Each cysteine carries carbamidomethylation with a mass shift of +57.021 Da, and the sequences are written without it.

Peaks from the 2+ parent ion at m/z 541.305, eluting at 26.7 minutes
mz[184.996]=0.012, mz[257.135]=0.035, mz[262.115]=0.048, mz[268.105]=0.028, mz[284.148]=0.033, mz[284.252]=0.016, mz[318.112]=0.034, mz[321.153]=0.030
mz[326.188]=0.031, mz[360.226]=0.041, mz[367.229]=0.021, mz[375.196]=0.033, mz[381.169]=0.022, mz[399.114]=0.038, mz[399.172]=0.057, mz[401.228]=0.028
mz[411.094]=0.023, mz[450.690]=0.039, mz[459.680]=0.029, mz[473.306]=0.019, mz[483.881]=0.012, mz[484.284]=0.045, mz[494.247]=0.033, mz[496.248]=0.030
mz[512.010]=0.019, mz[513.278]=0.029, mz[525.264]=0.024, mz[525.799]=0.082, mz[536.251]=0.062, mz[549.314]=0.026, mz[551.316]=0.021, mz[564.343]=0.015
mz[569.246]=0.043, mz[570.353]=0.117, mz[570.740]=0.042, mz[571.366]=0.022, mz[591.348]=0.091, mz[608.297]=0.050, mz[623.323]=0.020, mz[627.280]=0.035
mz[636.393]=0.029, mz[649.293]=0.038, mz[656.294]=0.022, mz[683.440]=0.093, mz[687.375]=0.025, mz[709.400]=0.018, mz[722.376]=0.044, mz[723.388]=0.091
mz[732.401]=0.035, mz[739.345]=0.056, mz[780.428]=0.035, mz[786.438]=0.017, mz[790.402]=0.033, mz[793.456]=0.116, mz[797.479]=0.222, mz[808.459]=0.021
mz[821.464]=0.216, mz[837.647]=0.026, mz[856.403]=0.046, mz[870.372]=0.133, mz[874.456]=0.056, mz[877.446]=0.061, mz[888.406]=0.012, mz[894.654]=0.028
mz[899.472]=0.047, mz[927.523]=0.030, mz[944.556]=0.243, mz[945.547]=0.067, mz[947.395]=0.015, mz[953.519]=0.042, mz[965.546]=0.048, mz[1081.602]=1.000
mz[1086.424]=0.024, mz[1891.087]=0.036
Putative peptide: HFNLPIVGGK, 99%
Mods: none
Elemental formula: C51H80N14O12
Explained intensity: 48%
Protein match: hydroxyacylglutathione hydrolase (PDIGIT_LOCUS14263, A0A9W4XRM1)
Protein's organism: Periconia digitata
Measured neutral mass: 1080.595 Da
Order not shown by the fragments: G8-K10
Fragment ions: y4 = 360.226 | y5 = 473.306 | y6 = 570.353 | y7 = 683.440 | y8 = 797.479 | y9 = 944.556 | b3 = 399.172 | b7 = 821.464 | y9-NH3 = 927.523 | b3-H2O = 381.169 | b4-H2O = 494.247 | a2 = 257.135 | precursor = 1081.602 | int. PIVG = 367.229

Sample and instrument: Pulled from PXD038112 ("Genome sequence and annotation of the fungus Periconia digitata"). Sample from Periconia digitata. Sample conditions: strain: Y3 (CNCM I-4278); material: mycelium. The peptides result from digestion with trypsin. Instrument | timsTOF Pro.